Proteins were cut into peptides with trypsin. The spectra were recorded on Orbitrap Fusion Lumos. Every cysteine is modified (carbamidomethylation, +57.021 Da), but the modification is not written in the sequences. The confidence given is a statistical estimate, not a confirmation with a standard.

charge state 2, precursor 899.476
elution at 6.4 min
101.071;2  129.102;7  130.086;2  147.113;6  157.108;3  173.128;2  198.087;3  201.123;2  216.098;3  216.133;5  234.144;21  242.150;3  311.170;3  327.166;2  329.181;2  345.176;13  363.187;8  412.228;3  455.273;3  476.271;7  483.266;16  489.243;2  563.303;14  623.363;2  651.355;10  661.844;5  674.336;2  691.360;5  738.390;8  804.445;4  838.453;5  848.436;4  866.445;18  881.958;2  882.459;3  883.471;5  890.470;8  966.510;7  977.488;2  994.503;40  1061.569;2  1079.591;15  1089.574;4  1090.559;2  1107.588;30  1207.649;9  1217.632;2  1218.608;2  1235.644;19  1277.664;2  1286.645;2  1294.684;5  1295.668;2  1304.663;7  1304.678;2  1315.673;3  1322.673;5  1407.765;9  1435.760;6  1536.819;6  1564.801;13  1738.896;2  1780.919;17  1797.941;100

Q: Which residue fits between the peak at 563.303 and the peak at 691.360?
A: That is a gap of 128.057, so it matches glutamine (Q) (residue mass 128.059).

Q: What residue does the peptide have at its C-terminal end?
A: That is lysine (K).

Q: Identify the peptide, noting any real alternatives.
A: RPSAAPASQQLQSLESK (prob. 0.99)

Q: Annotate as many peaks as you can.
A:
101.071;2 [Q immonium]  129.102;7 [y_1-H2O+]  130.086;2 [y_1-NH3+]  147.113;6 [y_1+]  157.108;3 [?]  173.128;2 [int SL-CO]  198.087;3 [int SQ-H2O]  201.123;2 [int SL]  216.098;3 [int SQ]  216.133;5 [y_2-H2O+]  234.144;21 [y_2+]  242.150;3 [int QL]  311.170;3 [int AAPA]  327.166;2 [int PSAA]  329.181;2 [int LQS]  345.176;13 [y_3-H2O+]  363.187;8 [y_3+]  412.228;3 [b_4+]  455.273;3 [a_5+]  476.271;7 [y_4+]  483.266;16 [b_5+]  489.243;2 [b_10-NH3++]  563.303;14 [y_5+]  623.363;2 [a_7+]  651.355;10 [b_7+]  661.844;5 [b_13++]  674.336;2 [y_6-NH3+]  691.360;5 [y_6+]  738.390;8 [b_8+]  804.445;4 [y_7+]  838.453;5 [a_9+]  848.436;4 [b_9-H2O+]  866.445;18 [b_9+]  881.958;2 [?]  882.459;3 [?]  883.471;5 [?]  890.470;8 [parent-H2O++]  966.510;7 [a_10+]  977.488;2 [?]  994.503;40 [b_10+]  1061.569;2 [?]  1079.591;15 [a_11+]  1089.574;4 [b_11-H2O+]  1090.559;2 [b_11-NH3+]  1107.588;30 [b_11+]  1207.649;9 [a_12+]  1217.632;2 [b_12-H2O+]  1218.608;2 [?]  1235.644;19 [b_12+]  1277.664;2 [?]  1286.645;2 [?]  1294.684;5 [a_13+]  1295.668;2 [?]  1304.663;7 [b_13-H2O+]  1304.678;2 [?]  1315.673;3 [y_12+]  1322.673;5 [b_13+]  1407.765;9 [a_14+]  1435.760;6 [b_14+]  1536.819;6 [?]  1564.801;13 [b_15+]  1738.896;2 [?]  1780.919;17 [?]  1797.941;100 [parent+]

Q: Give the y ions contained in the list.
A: y1, y2, y3, y4, y5, y6, y7 and y12.